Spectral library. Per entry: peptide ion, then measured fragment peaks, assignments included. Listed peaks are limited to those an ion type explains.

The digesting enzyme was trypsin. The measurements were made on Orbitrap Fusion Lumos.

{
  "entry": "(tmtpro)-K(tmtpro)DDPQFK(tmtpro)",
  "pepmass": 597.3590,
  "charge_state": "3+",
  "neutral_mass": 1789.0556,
  "mz": [1053.56, 967.57, 938.53, 823.50, 726.44, 709.42, 670.39, 484.29, 451.32, 426.78, 369.26, 305.21],
  "rel": [4, 15, 7, 77, 6, 2, 4, 100, 26, 12, 4, 11],
  "label": ["y6", "b3", "y5", "y4", "y3", "y3-NH3", "b6++", "b3++", "y1", "b2++", "b1++", "cleaved tag"]
}
Est. probability: 0.99

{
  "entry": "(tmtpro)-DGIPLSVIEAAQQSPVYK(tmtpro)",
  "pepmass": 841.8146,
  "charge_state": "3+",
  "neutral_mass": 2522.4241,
  "mz": [1498.84, 1370.78, 1299.75, 1228.71, 1224.69, 1153.65, 1136.62, 1099.67, 1025.60, 1008.57, 1007.58, 986.58, 968.58, 958.59, 897.54, 887.51, 869.50, 810.50, 800.48, 713.45, 639.37, 614.38, 590.35, 568.33, 562.35, 504.29, 477.26, 451.32, 420.24, 405.75, 344.16, 342.20, 328.16, 326.15, 314.17, 305.21, 298.18, 284.16, 280.17, 257.12, 243.13, 216.10, 200.10],
  "rel": [3, 8, 10, 14, 3, 4, 5, 12, 9, 7, 4, 37, 15, 3, 44, 27, 34, 85, 22, 10, 8, 57, 100, 4, 16, 2, 9, 37, 5, 8, 3, 2, 3, 4, 7, 3, 4, 3, 20, 6, 9, 4, 5],
  "label": ["b12", "b11", "b10", "b9", "y8", "y7", "y7-NH3", "b8", "y6", "y6-NH3", "y6-H2O", "b7", "b7-H2O", "a7", "y5", "b6", "b6-H2O", "y4", "b5", "y3", "internal PLSVIE", "y2", "b3", "y7-H2O++", "a3", "y6-H2O++", "b2", "y1", "b1", "y4++", "internal QQS", "internal VIE", "internal AQQ", "internal QQS-H2O", "internal IEA", "cleaved tag", "internal PLS", "internal SPV", "internal PLS-H2O", "internal QQ", "internal IE", "internal QS", "internal AQ"]
}
Est. probability: 0.99

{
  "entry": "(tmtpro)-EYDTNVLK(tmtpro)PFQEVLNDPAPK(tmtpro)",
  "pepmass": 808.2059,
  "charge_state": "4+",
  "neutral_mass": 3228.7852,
  "mz": [1571.89, 1257.68, 1139.59, 1086.60, 1058.61, 1037.06, 1026.51, 972.54, 945.53, 927.44, 908.51, 831.49, 813.39, 786.45, 777.94, 716.46, 712.35, 619.41, 601.30, 597.32, 548.37, 546.39, 502.23, 451.32, 434.26, 373.19, 358.73, 357.18, 343.16, 305.21, 284.12, 274.69, 258.11, 245.13, 217.13, 169.10, 141.10],
  "rel": [2, 4, 9, 6, 2, 9, 11, 4, 4, 20, 4, 4, 5, 100, 5, 37, 11, 9, 8, 3, 94, 3, 16, 16, 8, 10, 9, 3, 2, 11, 2, 31, 2, 3, 3, 5, 5],
  "label": ["b8", "b16++", "b7", "b13++", "y7", "b12++", "b6", "b11++", "y6", "b5", "b10++", "y5", "b4", "b8++", "b8-NH3++", "y4", "b3", "y3", "internal PFQEV", "b2", "y2", "internal LK(tmtpro)", "internal PFQE", "y1", "b1", "internal PFQ", "y4++", "internal QEV", "internal LND", "cleaved tag", "internal DPA", "y2++", "internal QE", "internal PF", "internal PF-CO", "internal PA", "internal PA-CO"]
}
Est. probability: 0.99

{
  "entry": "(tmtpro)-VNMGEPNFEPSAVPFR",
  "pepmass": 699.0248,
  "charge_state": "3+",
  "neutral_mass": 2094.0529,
  "mz": [1260.63, 1163.58, 1049.54, 1046.53, 902.47, 835.43, 807.43, 773.43, 706.38, 676.37, 649.37, 621.37, 589.34, 518.32, 488.21, 419.24, 404.28, 402.21, 391.16, 387.22, 376.29, 359.17, 305.21, 256.13, 238.12, 212.10, 184.11, 175.12, 120.08],
  "rel": [3, 5, 7, 8, 9, 72, 11, 100, 24, 13, 14, 5, 8, 31, 8, 26, 17, 22, 4, 7, 6, 17, 5, 8, 6, 35, 6, 7, 11],
  "label": ["y11", "y10", "y9", "b7", "y8", "b5", "a5", "y7", "b4", "y6", "b3", "a3", "y5", "b2", "internal EPNF", "y3", "b1", "y3-NH3", "internal NFE", "y7++", "a1", "internal PNF", "cleaved tag", "internal PSA", "internal PSA-H2O", "internal PN", "internal PN-CO", "y1", "imm. F"]
}
Est. probability: 0.99

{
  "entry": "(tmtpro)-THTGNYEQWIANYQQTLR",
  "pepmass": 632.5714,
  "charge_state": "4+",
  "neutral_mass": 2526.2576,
  "mz": [993.51, 976.49, 922.48, 808.43, 711.34, 645.36, 618.30, 554.27, 489.75, 408.22, 389.25, 305.21, 159.09],
  "rel": [36, 11, 21, 19, 22, 21, 100, 61, 25, 24, 17, 20, 31],
  "label": ["y8", "y8-NH3", "y7", "y6", "b9++", "y5", "b8++", "b7++", "b6++", "b5++", "y3", "cleaved tag", "imm. W"]
}
Est. probability: 0.99